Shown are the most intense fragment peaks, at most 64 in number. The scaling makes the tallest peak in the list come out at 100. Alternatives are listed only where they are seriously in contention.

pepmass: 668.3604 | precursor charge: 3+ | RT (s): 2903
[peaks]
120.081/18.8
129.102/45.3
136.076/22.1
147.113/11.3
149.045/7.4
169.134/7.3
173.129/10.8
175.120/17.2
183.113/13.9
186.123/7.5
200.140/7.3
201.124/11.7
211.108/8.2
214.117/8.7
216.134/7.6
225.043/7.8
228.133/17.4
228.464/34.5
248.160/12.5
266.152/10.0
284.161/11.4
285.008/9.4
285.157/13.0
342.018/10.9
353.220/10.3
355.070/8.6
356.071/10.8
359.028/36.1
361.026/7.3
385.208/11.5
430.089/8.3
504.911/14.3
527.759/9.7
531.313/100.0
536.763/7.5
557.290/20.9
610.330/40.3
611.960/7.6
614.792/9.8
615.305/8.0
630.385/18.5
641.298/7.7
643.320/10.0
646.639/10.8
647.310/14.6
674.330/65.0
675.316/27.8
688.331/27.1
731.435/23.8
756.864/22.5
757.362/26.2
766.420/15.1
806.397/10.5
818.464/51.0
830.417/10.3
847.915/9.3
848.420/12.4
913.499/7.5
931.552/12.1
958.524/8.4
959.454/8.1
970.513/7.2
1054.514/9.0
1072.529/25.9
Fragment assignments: 147.11 y1, 248.16 y2, 531.31 y5, 630.39 y6, 731.44 y7, 818.46 y8, 931.55 y9, 228.13 b2, 285.16 b3, 1072.53 b11, 536.76 b11++, 129.10 y1-H2O, 211.11 b2-NH3, 1054.51 b11-H2O, 527.76 b11-H2O++, 200.14 a2, 266.15 internal-VPS-H2O, 284.16 internal-VPS, 385.21 internal-STVP
Interpretation: LNGISKGADSELSTVPSVTK
Match probability: 90%
PTMs: none
Calculated mass: 2002.0582 Da
Precursor mass error: +0.6 ppm
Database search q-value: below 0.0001
Organism: Homo sapiens
Neutral mass: 2002.059 Da

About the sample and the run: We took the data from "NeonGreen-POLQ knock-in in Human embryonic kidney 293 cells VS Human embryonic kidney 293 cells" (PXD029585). Material from Homo sapiens was analysed. The digesting enzyme was trypsin. Recorded with HCD fragmentation (instrument: Orbitrap Exploris 480).